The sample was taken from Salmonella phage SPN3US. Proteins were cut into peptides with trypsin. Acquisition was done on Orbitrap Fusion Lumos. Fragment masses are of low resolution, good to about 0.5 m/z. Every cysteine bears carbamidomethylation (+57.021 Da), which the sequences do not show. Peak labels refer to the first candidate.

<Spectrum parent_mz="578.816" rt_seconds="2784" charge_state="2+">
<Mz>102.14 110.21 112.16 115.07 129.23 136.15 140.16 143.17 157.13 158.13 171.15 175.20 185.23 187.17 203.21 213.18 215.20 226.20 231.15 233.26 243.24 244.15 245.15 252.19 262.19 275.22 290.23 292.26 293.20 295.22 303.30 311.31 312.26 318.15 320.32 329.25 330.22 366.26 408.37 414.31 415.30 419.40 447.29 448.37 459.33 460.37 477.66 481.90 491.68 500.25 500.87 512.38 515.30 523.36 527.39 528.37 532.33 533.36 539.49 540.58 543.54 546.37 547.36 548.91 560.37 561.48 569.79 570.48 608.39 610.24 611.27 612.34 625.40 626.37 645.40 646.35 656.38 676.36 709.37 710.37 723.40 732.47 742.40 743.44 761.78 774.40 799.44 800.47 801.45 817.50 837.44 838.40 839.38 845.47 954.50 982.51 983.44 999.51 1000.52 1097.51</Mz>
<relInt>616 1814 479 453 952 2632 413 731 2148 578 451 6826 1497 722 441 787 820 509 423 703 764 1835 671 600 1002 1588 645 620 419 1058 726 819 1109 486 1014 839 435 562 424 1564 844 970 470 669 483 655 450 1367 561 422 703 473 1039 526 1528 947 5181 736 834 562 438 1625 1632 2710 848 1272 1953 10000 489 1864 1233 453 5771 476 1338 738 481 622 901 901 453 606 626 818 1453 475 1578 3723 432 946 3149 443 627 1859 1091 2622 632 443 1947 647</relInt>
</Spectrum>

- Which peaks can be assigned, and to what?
  175.20: y1 | 312.26: y2 | 512.38: y4 | 625.40: y5 | 837.44: y7 | 419.40: y7^2 | 1000.52: y8 | 500.87: y8^2 | 320.32: b2 | 532.33: b4 | 645.40: b5 | 732.47: b6 | 845.47: b7 | 982.51: b8 | 157.13: y1-H2O | 295.22: y2-NH3 | 608.39: y5-NH3 | 723.40: y6-NH3 | 303.30: b2-NH3 | 515.30: b4-NH3 | 129.23: a1 | 292.26: a2 | 817.50: a7 | 954.50: a8 | 569.79: precursor-H2O^2 | 110.21: imm. H | 136.15: imm. Y | 533.36: b4 isotope | 626.37: y5 isotope | 646.35: b5 isotope | 838.40: y7 isotope

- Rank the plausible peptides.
  RYPDLSLHR
Confidence: 99%
Other candidates: nothing close

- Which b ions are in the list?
  b2, b4, b5, b6, b7 and b8.

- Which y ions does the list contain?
  y1, y2, y4, y5, y7 and y8.

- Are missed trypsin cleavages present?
  missed=1; after R1.

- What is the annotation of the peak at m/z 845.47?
  m/z 845.47 = b7; the first 7 residues (RYPDLSL), charge 1+.